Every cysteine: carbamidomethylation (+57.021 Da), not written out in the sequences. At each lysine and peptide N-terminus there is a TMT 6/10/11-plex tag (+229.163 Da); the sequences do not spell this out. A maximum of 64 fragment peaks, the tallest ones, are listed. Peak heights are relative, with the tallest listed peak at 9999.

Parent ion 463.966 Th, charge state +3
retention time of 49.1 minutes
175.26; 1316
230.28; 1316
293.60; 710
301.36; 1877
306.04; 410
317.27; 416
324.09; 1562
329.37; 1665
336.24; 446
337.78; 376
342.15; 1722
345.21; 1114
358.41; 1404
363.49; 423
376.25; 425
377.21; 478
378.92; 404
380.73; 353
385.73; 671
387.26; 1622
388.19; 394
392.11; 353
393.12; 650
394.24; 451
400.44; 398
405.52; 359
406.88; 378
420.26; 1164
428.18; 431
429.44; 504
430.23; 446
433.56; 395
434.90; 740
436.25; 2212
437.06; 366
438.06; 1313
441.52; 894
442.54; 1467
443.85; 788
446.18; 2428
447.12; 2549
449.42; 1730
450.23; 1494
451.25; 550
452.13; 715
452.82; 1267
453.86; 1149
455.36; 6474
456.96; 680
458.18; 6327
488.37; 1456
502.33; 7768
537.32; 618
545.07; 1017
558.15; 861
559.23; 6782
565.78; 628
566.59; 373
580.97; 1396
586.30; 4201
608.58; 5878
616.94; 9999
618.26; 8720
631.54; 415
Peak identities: 175.26 y1 | 387.26 y3 | 317.27 b1 | 438.06 b4^2+ | 502.33 b5^2+ | 559.23 b6^2+ | 608.58 b7^2+ | 458.18 parent-H2O^3+ | 388.19 y3 iso1
Candidate: SKLSEIVR
Assignment confidence: 0.98
Other contenders: none
PTMs: only the fixed ones | Molecular formula: C56[13C]8H114N14[15N]2O17 | Calculated monoisotopic mass: 1388.8757 Da | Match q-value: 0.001 | Measured neutral mass: 1388.876 Da | Residues the ladder does not order: K2-S4

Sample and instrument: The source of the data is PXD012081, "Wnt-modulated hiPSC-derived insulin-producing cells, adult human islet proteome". The sample derives from Homo sapiens. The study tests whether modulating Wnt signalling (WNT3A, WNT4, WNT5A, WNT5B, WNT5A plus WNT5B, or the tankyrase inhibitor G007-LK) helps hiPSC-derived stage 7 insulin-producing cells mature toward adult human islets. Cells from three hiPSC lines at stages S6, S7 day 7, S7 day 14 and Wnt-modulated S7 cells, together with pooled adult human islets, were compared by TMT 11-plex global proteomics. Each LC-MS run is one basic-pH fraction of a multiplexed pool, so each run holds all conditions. The proteins were cleaved with trypsin. Recorded with CID fragmentation (instrument: Orbitrap Fusion). Fragment m/z values are accurate only to about 0.5.